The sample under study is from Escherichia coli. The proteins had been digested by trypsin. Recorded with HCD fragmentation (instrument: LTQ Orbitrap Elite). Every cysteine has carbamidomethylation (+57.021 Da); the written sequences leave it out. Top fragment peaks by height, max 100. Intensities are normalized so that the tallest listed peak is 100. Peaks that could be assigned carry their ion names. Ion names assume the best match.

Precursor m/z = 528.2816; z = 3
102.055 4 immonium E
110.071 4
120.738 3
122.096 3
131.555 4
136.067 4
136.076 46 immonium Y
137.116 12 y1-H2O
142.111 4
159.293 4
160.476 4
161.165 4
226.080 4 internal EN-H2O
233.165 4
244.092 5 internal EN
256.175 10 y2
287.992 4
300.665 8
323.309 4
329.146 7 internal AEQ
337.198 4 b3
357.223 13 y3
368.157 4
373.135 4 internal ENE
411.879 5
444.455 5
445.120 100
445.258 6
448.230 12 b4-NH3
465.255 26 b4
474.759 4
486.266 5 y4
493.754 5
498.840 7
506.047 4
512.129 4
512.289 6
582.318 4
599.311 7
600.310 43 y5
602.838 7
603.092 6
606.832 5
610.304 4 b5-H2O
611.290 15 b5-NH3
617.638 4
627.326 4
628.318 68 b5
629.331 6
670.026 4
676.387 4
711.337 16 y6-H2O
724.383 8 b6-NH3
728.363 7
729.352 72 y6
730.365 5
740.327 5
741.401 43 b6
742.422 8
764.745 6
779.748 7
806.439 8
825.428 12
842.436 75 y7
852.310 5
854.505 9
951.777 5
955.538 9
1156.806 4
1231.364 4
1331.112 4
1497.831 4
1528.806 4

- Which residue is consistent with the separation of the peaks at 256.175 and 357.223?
  Spacing 101.048 -> threonine (T), residue mass 101.048.

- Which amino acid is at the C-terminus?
  K, lysine.

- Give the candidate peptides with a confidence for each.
  K[Label:13C(6)15N(2)]AEQYLLENETTK[Label:13C(6)15N(2)]
ID confidence: very high

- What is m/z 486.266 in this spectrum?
  The identity of the m/z 486.266 peak is y4: the last 4 residues (ETTK), charge 1+.

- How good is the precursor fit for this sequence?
  Compared with the calculated m/z (528.2813), the error amounts to +0.5 ppm.

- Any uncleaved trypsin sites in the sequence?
  No missed cleavages.